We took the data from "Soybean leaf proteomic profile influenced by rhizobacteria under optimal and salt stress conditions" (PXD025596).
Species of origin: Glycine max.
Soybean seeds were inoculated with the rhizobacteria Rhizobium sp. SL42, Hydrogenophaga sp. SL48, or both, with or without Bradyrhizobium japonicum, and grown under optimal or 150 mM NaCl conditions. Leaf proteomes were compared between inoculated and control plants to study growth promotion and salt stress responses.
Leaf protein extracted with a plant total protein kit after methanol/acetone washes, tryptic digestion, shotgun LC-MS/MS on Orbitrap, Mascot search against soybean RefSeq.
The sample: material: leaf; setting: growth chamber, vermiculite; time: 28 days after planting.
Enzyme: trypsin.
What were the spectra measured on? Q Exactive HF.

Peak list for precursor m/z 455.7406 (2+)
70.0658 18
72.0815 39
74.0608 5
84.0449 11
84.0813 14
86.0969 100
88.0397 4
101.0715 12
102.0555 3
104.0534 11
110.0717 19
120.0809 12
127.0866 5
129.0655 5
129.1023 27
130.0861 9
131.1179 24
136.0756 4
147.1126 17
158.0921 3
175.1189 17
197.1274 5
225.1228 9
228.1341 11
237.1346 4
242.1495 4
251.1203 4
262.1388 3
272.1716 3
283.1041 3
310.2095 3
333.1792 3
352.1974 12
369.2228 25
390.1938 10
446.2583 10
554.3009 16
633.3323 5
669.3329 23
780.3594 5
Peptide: LQDGQPPR
Probability: 0.99
Other possibilities: none found
Molecular formula: C38H63N13O13 | Monoisotopic mass: 909.4668 Da | Precursor error: -0.2 ppm | Intensity explained: 53% | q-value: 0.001 | Precursor neutral mass: 909.467 Da | Residues whose order the peaks leave open: L1-Q2, G4-Q5
Identified fragments:
70.0658 18 immonium P
72.0815 39 unknown
74.0608 5 unknown
84.0449 11 immonium Q-NH3
84.0813 14 unknown
86.0969 100 immonium L/I
88.0397 4 immonium D
101.0715 12 immonium Q
102.0555 3 unknown
104.0534 11 unknown
110.0717 19 unknown
120.0809 12 unknown
127.0866 5 unknown
129.0655 5 unknown
129.1023 27 unknown
130.0861 9 unknown
131.1179 24 unknown
136.0756 4 unknown
147.1126 17 unknown
158.0921 3 y_1-NH3+
175.1189 17 y_1+
197.1274 5 unknown
225.1228 9 b_2-NH3+
228.1341 11 unknown
237.1346 4 unknown
242.1495 4 b_2+
251.1203 4 unknown
262.1388 3 unknown
272.1716 3 y_2+
283.1041 3 unknown
310.2095 3 unknown
333.1792 3 unknown
352.1974 12 y_3-NH3+
369.2228 25 y_3+
390.1938 10 y_7-H2O++
446.2583 10 unknown
554.3009 16 y_5+
633.3323 5 unknown
669.3329 23 y_6+
780.3594 5 y_7-NH3+